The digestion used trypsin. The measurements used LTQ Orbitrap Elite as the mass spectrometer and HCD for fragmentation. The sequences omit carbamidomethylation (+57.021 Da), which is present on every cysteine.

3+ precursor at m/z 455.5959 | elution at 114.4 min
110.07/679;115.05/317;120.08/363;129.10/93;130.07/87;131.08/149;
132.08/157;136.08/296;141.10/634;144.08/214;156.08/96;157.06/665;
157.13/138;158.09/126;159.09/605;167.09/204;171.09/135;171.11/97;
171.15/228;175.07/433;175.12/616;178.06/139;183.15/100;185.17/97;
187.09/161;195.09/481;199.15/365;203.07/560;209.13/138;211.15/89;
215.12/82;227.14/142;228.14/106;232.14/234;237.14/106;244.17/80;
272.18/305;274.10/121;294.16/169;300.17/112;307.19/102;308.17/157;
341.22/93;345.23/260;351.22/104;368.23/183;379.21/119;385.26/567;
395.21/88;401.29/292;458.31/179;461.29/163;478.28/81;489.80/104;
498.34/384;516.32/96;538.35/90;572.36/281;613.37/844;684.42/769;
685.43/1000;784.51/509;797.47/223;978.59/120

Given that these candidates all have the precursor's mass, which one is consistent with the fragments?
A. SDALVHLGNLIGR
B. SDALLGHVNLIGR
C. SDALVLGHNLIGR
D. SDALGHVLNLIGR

Chosen: D (SDALGHVLNLIGR).

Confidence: confident, 99%
Matched peaks: 175.12 = y1 +R; 232.14 = y2 +G; 345.23 = y3 +I; 458.31 = y4 +L; 572.36 = y5 +N; 685.43 = y6 +L; 784.51 = y7 +V; 461.29 = y8^2 +H; 978.59 = y9 +G; 489.80 = y9^2; 203.07 = b2 +SD; 274.10 = b3 +A; 158.09 = y1-17; 215.12 = y2-17; 175.07 = a2; 294.16 = GHV internal; 308.17 = LGH internal; 341.22 = LNL internal; 379.21 = ALGH internal; 110.07 = Imm-H